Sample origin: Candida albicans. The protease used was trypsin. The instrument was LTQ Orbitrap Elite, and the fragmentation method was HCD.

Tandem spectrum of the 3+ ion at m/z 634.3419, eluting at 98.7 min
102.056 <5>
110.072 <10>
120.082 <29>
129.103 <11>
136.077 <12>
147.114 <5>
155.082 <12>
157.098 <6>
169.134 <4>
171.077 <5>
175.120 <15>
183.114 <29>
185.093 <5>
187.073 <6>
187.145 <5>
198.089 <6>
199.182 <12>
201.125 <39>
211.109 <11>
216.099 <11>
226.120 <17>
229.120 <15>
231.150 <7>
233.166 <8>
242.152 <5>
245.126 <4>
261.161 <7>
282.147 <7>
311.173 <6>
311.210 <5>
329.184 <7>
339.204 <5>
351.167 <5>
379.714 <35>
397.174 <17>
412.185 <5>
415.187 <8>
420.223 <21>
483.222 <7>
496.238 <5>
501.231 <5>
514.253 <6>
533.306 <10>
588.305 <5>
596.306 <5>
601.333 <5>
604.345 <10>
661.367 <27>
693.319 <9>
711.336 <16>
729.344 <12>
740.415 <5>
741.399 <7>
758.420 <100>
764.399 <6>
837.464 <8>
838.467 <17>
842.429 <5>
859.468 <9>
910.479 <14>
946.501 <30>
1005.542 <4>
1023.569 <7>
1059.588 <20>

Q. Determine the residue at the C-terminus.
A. Arginine, i.e. R.

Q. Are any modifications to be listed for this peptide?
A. None.

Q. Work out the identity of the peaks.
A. 175.120 = y1 +R, 420.223 = y4 +SAS, 533.306 = y5 +I, 604.345 = y6 +A, 661.367 = y7 +G, 758.420 = y8 +P, 379.714 = y8++, 859.468 = y9 +T, 946.501 = y10 +S, 1059.588 = y11 +I, 229.120 = b2 +EV, 415.187 = b4 +AD, 514.253 = b5 +V, 729.344 = b7 +NT, 842.429 = b8 +I, 245.126 = y2-NH3, 740.415 = y8-H2O, 741.399 = y8-NH3, 211.109 = b2-H2O, 282.147 = b3-H2O, 397.174 = b4-H2O, 496.238 = b5-H2O, 711.336 = b7-H2O, 102.056 = a1, 201.125 = a2, 155.082 = PG internal, 187.073 = AD internal, 198.089 = NT-H2O internal, 216.099 = NT internal, 226.120 = PGA internal, 242.152 = GAI internal, 311.173 = NTI-H2O internal, 329.184 = NTI internal, 339.204 = PGAI internal

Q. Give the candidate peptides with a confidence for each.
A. {"EVADVNTIISTPGAISASR": "99%"}

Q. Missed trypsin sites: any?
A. It has none.

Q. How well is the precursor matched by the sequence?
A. From the calculated m/z, 634.3373, an error of +7.2 ppm follows.

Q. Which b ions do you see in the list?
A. b2, b4, b5, b7 and b8.